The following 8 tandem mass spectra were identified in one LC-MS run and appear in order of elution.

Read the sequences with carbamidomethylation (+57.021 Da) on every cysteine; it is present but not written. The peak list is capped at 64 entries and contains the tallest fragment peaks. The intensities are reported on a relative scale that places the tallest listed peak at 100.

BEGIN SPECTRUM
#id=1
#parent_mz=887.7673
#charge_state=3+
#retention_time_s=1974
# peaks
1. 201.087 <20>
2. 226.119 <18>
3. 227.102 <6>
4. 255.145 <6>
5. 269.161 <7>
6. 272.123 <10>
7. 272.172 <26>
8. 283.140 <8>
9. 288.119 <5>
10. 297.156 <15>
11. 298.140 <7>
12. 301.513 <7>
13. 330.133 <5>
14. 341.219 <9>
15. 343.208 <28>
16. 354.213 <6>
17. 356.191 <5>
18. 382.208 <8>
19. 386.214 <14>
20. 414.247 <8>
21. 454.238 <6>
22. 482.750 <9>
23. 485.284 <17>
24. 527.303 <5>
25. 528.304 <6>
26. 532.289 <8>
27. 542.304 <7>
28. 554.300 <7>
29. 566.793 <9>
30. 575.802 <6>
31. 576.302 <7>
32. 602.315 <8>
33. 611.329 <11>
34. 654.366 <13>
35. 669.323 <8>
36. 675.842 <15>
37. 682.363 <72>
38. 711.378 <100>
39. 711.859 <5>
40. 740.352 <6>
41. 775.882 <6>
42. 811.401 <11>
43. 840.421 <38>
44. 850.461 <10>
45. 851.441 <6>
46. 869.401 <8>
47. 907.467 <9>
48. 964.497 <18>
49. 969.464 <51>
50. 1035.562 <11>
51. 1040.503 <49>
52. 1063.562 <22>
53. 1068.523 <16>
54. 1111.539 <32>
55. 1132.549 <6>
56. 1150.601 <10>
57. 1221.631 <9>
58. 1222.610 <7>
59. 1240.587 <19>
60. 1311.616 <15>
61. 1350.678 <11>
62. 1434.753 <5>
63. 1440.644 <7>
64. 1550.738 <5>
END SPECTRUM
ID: RASAPAGAPAGGVSAEAEAAEEPEAAAPR (99%)
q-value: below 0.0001
Peak annotations:
711.38 → y7
682.36 → b8
969.46 → y9
1040.50 → y10
840.42 → y8
1111.54 → y11
343.21 → y3
272.17 → y2
1063.56 → b13
201.09 → int(AE)
1240.59 → y12
964.50 → b12
226.12 → int(PAG)
485.28 → y5
297.16 → int(APAG)
675.84 → b16^2
1311.62 → y13
386.21 → b4
654.37 → a8
811.40 → b19^2
1350.68 → b16
611.33 → b7
850.46 → b10
272.12 → int(AEA)
1150.60 → b14
566.79 → b14-H2O^2
907.47 → b11
1221.63 → b15
482.75 → b12^2
382.21 → int(PAGGV)
532.29 → b13^2
602.32 → b15-H2O^2
283.14 → int(PAGG)
869.40 → y18-NH3^2
414.25 → y4
576.30 → b14^2 iso1
554.30 → b6
1440.64 → y14
298.14 → int(PEA)
454.24 → b11^2
575.80 → b14^2
227.10 → int(EP)
255.15 → y2-NH3
775.88 → b18^2
356.19 → y7^2
288.12 → int(SAE)
1550.74 → b18

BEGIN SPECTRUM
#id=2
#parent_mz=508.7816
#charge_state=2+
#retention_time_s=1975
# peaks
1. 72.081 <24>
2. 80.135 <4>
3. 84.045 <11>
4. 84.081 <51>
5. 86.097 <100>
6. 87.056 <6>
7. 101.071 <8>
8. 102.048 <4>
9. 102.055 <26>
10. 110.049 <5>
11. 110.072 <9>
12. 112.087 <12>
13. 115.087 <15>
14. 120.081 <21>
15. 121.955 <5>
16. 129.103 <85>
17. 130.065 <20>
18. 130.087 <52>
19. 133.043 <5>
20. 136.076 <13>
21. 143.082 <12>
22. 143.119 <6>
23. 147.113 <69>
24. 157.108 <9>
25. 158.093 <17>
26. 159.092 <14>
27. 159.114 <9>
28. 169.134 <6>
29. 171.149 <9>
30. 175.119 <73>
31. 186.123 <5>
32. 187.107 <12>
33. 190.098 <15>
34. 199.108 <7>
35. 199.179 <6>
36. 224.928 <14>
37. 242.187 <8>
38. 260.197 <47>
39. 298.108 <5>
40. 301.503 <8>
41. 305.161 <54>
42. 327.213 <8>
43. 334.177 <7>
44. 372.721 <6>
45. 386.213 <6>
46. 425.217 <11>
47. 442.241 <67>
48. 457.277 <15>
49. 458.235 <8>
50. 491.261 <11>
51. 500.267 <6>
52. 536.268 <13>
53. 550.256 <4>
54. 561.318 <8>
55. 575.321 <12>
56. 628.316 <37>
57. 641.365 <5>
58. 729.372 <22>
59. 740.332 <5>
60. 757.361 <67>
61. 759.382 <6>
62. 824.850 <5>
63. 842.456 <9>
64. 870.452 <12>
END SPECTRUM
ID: RAVDWELK (99%)
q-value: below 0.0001
Peak annotations:
86.10 → imm L/I
129.10 → y1-H2O
147.11 → y1
757.36 → b6
442.24 → b4
130.09 → y1-NH3
84.08 → imm K-NH3
260.20 → y2
628.32 → b5
102.06 → imm E
72.08 → imm V
729.37 → a6
159.09 → imm W
870.45 → b7
575.32 → y4
112.09 → imm R-NH3
84.05 → imm E-H2O
425.22 → b4-NH3
842.46 → y7-H2O
242.19 → y2-H2O
327.21 → b3
500.27 → precursor-NH3^2
386.21 → y6-H2O^2
740.33 → b6-NH3

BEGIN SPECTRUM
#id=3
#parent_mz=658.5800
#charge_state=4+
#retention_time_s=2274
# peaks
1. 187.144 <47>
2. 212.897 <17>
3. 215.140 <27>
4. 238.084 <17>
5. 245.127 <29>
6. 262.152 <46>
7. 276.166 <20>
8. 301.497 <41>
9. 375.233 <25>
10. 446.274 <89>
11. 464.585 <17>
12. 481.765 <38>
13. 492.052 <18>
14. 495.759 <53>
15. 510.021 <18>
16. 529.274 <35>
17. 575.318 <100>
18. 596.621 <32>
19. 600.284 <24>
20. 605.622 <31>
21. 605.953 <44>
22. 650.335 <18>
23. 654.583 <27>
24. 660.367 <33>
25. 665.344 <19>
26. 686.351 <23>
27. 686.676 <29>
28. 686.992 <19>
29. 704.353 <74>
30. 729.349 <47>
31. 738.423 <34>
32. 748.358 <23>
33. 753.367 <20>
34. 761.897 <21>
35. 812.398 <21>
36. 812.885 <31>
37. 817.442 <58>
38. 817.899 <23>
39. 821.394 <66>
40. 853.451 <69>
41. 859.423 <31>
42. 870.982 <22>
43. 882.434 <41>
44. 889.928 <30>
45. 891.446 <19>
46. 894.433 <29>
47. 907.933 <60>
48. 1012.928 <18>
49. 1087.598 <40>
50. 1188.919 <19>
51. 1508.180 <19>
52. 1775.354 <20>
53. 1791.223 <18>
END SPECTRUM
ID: NKRPLEDHFDRNYELEEALSR (90%)
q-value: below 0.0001
Peak annotations:
575.32 → y5
446.27 → y4
704.35 → y6
853.45 → b7
821.39 → y13^2
907.93 → b14^2
817.44 → y7
495.76 → b8^2
729.35 → b17^3
262.15 → y2
605.95 → b14^3 iso1
738.42 → b6
812.89 → y13-NH3^2
605.62 → b14^3
889.93 → y14^2
245.13 → y2-NH3
375.23 → y3
686.35 → y6-H2O
812.40 → y13-H2O^2
753.37 → b12-NH3^2

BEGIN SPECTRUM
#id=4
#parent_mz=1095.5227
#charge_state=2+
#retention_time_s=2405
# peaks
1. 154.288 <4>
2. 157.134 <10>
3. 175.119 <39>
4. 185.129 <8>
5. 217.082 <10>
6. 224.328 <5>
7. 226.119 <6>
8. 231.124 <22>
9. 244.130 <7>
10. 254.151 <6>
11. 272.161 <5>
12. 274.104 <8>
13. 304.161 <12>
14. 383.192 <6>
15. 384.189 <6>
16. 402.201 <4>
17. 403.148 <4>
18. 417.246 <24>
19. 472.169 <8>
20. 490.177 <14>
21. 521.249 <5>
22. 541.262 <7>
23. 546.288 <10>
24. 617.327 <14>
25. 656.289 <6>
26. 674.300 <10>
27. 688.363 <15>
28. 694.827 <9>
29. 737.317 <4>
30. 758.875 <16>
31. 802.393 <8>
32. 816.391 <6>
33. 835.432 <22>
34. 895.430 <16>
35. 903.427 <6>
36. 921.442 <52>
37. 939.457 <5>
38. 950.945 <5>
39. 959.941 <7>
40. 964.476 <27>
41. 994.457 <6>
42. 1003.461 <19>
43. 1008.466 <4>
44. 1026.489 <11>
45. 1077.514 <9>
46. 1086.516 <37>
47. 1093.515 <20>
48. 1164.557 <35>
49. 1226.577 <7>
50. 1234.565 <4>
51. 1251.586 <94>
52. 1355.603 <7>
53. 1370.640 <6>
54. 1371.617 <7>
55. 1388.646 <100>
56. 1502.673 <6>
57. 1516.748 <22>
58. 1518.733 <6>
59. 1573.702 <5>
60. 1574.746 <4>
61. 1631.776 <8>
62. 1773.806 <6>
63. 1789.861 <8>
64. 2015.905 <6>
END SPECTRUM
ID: ALSEGTDKHSAEEFAAELER (99%)
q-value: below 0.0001
Peak annotations:
1388.65 → y12
1251.59 → y11
921.44 → b9-H2O
175.12 → y1
1086.52 → precursor-H2O^2
1164.56 → y10
964.48 → y8
417.25 → y3
1516.75 → y13
835.43 → y7
1093.52 → y9
1003.46 → y18^2
895.43 → y16^2
758.88 → y13^2
688.36 → y6
617.33 → y5
304.16 → y2
1026.49 → b10
217.08 → int(SE)
674.30 → b7
546.29 → y4
157.13 → a2
694.83 → y12^2
185.13 → b2
802.39 → b8
1631.78 → y14
274.10 → int(SEG)
541.26 → b6-H2O
1226.58 → b12
1355.60 → b13
1371.62 → y12-NH3
244.13 → int(DK)
959.94 → y17^2
1370.64 → y12-H2O
994.46 → y18-H2O^2
383.19 → b4-H2O
1502.67 → b14
816.39 → y14^2
2015.91 → b19
1773.81 → b17
254.15 → b3-H2O
656.29 → b7-H2O
1573.70 → b15
950.95 → y17-H2O^2
272.16 → b3
939.46 → b9
1008.47 → b19^2
1234.57 → y11-NH3
402.20 → int(GTDK)
403.15 → int(EGTD)

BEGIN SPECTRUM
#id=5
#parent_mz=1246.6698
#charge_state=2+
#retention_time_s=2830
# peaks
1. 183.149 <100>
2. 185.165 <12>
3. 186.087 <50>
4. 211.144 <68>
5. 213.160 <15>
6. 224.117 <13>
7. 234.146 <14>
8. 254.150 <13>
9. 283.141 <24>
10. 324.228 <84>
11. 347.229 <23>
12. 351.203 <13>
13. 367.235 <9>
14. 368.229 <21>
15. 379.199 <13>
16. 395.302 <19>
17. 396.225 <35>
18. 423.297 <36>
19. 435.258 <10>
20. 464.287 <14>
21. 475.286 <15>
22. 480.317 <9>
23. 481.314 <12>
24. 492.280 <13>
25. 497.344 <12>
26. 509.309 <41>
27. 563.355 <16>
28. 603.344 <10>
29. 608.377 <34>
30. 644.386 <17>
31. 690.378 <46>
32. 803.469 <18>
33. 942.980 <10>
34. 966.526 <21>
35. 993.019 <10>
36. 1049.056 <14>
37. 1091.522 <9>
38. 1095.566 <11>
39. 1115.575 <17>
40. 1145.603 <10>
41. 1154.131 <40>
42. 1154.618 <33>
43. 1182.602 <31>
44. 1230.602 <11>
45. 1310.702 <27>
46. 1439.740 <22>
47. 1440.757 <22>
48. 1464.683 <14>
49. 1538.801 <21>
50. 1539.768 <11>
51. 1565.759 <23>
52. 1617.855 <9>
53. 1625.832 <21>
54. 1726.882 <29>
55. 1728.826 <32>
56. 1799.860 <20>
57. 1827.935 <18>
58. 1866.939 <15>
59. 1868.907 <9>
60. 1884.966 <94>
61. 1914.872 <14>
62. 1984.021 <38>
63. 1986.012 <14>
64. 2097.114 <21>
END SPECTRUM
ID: GQPILVGTTSVEKSEYLSQQLSK (99%)
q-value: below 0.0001
Peak annotations:
183.15 → int(PI-CO)
1884.97 → y17
324.23 → int(PIL)
211.14 → int(PI)
186.09 → b2
690.38 → y6
509.31 → b5
1154.13 → y21^2
1984.02 → y18
423.30 → int(PILV)
396.23 → b4
608.38 → b6
1182.60 → y10
1726.88 → y15
1310.70 → y11
283.14 → b3
347.23 → y3
1439.74 → y12
368.23 → a4
1538.80 → y13
1625.83 → y14
2097.11 → y19
966.53 → y8
1827.94 → y16
803.47 → y7
213.16 → int(LV)
1866.94 → y17-H2O
475.29 → y4
234.15 → y2
1049.06 → y19^2
492.28 → b5-NH3
379.20 → b4-NH3
185.17 → int(LV-CO)
481.31 → a5
1095.57 → y9
942.98 → y17^2
603.34 → y5
1145.60 → y21-NH3^2
480.32 → int(PILVG)

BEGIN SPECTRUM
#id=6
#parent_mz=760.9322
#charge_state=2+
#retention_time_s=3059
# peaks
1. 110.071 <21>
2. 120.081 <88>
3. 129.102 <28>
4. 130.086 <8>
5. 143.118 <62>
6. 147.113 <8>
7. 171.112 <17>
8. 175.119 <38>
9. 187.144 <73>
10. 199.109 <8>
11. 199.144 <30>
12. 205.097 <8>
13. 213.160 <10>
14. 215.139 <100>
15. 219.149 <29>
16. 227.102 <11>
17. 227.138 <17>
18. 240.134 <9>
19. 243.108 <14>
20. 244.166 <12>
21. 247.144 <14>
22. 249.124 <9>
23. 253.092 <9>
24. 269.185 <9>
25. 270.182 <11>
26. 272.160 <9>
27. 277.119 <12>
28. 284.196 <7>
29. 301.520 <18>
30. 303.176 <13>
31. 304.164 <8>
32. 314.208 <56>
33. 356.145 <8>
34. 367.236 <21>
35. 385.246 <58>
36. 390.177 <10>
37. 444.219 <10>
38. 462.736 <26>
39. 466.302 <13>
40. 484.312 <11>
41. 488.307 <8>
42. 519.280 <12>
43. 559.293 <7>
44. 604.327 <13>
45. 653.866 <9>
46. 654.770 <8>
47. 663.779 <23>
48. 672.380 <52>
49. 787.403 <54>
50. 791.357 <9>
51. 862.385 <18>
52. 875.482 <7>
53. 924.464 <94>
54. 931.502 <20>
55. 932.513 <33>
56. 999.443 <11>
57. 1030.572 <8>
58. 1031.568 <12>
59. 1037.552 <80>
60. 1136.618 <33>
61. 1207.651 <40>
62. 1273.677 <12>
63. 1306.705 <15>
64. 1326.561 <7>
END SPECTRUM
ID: TLVAVLHDLNQAAR (99%)
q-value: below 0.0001
Peak annotations:
215.14 → b2
924.46 → y8
1037.55 → y9
187.14 → a2
143.12 → int(VA-CO)
385.25 → b4
314.21 → b3
787.40 → y7
672.38 → y6
1207.65 → y11
175.12 → y1
1136.62 → y10
462.74 → y8^2
367.24 → b4-H2O
110.07 → imm H
171.11 → int(VA)
1306.71 → y12
243.11 → int(NQ)
466.30 → b5-H2O
604.33 → y11^2
519.28 → y9^2
270.18 → int(VAV)
484.31 → b5
213.16 → int(LV)
253.09 → int(HD)
653.87 → y12^2
559.29 → y5
284.20 → int(LVA)

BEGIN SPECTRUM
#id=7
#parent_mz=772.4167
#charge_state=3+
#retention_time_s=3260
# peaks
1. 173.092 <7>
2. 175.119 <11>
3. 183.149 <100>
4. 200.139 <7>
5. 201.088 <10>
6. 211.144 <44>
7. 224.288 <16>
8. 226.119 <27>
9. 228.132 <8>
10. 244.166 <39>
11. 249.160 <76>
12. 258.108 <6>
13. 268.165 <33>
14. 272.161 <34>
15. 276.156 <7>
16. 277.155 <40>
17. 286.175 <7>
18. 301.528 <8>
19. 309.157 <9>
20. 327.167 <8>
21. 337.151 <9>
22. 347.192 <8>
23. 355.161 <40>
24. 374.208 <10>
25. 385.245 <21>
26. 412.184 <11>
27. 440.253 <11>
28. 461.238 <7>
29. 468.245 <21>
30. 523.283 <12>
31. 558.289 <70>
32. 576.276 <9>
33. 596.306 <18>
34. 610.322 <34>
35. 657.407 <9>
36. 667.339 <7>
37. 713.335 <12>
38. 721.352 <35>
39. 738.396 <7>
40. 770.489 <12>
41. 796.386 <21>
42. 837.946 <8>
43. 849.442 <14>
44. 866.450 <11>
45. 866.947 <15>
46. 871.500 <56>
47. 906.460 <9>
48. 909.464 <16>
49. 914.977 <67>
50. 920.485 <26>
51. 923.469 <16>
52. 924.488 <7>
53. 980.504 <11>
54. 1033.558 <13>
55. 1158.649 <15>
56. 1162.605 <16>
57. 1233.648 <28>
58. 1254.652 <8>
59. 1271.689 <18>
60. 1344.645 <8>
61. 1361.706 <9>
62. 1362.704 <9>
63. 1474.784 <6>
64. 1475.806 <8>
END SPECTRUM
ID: LYPLPGAELQAEIAKYPNAEK (99%)
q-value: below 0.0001
Peak annotations:
249.16 → a2
558.29 → y5
914.98 → y17^2
355.16 → int(PGAE)
277.16 → b2
721.35 → y6
268.17 → int(LPG)
1233.65 → y11
226.12 → int(PGA)
920.49 → y8
468.25 → int(PGAEL)
596.31 → int(PGAELQ)
1162.61 → y10
866.95 → y16^2 iso1
849.44 → y7
866.45 → y16^2
412.18 → int(PNAE)
374.21 → b3
1362.70 → y12 iso1
1361.71 → y12
906.46 → y17-NH3^2
347.19 → y3
837.95 → y15^2
461.24 → y4
276.16 → y2
1474.78 → y13
258.11 → int(GAE)

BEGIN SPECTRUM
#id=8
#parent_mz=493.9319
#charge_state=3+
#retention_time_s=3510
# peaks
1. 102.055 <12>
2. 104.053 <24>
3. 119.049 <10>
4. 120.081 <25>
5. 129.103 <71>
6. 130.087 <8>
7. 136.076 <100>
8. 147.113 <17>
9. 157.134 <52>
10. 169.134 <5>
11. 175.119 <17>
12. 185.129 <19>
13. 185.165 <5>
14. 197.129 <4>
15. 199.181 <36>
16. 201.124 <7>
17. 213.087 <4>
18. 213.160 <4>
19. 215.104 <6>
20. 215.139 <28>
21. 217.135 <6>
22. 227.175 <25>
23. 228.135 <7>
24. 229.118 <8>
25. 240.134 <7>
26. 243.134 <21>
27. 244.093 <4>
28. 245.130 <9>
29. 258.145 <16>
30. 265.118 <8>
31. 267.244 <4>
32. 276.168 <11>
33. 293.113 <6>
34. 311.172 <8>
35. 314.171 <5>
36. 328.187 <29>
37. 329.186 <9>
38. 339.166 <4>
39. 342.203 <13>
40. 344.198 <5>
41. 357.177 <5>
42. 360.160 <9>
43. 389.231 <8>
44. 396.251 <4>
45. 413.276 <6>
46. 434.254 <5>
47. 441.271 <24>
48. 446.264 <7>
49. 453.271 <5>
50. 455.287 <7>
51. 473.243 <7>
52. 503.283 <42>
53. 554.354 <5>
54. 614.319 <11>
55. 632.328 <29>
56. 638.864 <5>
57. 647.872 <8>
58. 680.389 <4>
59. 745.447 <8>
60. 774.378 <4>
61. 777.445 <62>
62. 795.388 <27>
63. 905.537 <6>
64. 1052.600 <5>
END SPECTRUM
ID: LIVDLMYEGGLEK (99%)
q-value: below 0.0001
Peak annotations:
136.08 → imm Y
129.10 → y1-H2O
503.28 → y5
199.18 → a2
328.19 → int(IVD)
632.33 → y6
795.39 → y7
227.18 → b2
104.05 → imm M
441.27 → b4
147.11 → y1
258.15 → y2-H2O
102.06 → imm E
614.32 → y6-H2O
360.16 → int(DLM)
130.09 → y1-NH3
446.26 → y4
228.14 → int(GGL)
413.28 → a4
554.35 → b5
357.18 → int(EGGL)
244.09 → int(EGG)

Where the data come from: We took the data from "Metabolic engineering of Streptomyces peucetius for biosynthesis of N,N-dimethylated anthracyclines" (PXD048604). Organism of origin: Streptomyces peucetius subsp. caesius. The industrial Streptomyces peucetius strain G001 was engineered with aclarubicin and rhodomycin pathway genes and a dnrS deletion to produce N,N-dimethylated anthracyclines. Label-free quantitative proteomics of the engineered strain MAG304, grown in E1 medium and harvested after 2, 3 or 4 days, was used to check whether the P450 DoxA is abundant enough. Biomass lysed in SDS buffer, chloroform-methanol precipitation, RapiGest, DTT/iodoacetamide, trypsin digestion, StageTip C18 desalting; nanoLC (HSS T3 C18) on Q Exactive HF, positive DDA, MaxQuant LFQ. Proteolytic enzyme: trypsin. The peptide ions were fragmented by HCD; the mass spectrometer was Q Exactive HF.